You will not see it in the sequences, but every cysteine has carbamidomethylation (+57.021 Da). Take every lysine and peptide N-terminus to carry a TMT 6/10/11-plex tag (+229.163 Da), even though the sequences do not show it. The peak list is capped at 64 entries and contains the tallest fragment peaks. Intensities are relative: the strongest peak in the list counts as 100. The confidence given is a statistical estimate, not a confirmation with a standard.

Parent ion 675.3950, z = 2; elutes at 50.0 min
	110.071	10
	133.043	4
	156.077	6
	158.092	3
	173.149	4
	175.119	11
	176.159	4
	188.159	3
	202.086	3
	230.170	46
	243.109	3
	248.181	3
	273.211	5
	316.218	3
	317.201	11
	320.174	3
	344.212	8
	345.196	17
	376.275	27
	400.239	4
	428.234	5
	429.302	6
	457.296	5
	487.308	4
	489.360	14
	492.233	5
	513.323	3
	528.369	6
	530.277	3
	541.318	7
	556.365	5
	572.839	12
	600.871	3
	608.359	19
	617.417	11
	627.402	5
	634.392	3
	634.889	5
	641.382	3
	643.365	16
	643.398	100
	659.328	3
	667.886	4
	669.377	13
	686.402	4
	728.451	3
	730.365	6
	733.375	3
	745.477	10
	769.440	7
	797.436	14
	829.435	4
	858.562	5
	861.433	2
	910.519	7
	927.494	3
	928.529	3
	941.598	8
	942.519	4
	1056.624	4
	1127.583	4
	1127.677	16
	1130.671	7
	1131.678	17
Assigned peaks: y1 +K at 376.275, y2 +I at 489.360, y3 +Q at 617.417, y4 +Q at 745.477, y5 +L at 858.562, b1 +D at 345.196, b2 +M(ox) at 492.233, b4 +LQ at 733.375, b5 +Q at 861.433, y4-NH3 at 728.451, y6-CH4SO at 941.598, b2-CH4SO at 428.234, b3-CH4SO at 541.318, b4-CH4SO at 669.377, b5-CH4SO at 797.436, b6-CH4SO at 910.519, a1 at 317.201, parent-CH4SO++ at 643.398, intact tag at 230.170
Candidates:
- DM(ox)LQQIK, probability 0.99
Mods: oxidation on M2
Chemical formula: C53[13C]8H106N12[15N]2O17S
Error: -2.6 ppm
Explained intensity: 54%
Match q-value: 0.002
Protein match: non-specific serine/threonine protein kinase (sti, M9PI41)
Protein positions: 624-630
Residues the ladder does not order: none

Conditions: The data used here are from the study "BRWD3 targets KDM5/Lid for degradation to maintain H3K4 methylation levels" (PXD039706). The material is from Drosophila melanogaster. Peptides were produced with trypsin as the protease. Fragmentation was carried out by HCD, with Orbitrap Fusion as the instrument.